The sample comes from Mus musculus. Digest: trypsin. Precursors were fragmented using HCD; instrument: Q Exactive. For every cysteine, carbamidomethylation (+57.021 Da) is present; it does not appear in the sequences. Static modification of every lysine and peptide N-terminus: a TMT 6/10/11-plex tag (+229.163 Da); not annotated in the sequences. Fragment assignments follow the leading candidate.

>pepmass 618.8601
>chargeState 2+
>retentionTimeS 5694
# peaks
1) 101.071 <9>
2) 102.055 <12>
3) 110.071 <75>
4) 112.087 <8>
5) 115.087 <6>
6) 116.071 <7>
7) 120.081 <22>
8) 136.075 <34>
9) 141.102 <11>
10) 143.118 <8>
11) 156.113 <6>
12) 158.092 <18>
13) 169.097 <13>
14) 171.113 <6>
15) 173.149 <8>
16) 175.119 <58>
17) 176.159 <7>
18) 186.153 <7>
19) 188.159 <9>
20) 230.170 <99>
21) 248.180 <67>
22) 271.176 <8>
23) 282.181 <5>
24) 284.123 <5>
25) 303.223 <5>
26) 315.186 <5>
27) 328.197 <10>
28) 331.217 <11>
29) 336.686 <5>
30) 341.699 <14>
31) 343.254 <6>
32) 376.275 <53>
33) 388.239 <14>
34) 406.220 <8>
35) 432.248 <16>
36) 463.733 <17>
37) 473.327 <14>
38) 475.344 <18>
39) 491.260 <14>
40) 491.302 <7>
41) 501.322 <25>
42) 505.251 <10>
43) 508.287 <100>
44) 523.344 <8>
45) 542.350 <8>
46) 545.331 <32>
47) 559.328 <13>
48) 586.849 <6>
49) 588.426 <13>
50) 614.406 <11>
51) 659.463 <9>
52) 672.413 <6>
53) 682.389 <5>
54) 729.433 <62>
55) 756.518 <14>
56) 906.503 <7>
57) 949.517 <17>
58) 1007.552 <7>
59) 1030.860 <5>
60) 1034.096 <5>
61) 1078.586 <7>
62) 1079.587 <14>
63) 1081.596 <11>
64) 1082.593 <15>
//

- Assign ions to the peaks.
  175.119 -> y1 +R | 508.287 -> y4 +YGI | 906.503 -> y8 | 331.217 -> b1 +T | 388.239 -> b2 +G | 501.322 -> b3 +I | 614.406 -> b4 +I | 729.433 -> b5 +D | 949.517 -> b7 +YG | 158.092 -> y1-NH3 | 271.176 -> y2-NH3 | 328.197 -> y3-NH3 | 491.260 -> y4-NH3 | 303.223 -> a1 | 473.327 -> a3 | 112.087 -> imm R-NH3 | 136.075 -> imm Y | 230.170 -> intact tag

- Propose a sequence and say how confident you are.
  #1 TGIIDYGIR - 99%

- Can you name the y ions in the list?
  y1, y4 and y8.

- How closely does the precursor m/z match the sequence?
  The calculated m/z is 618.8611, so the error is -1.6 ppm.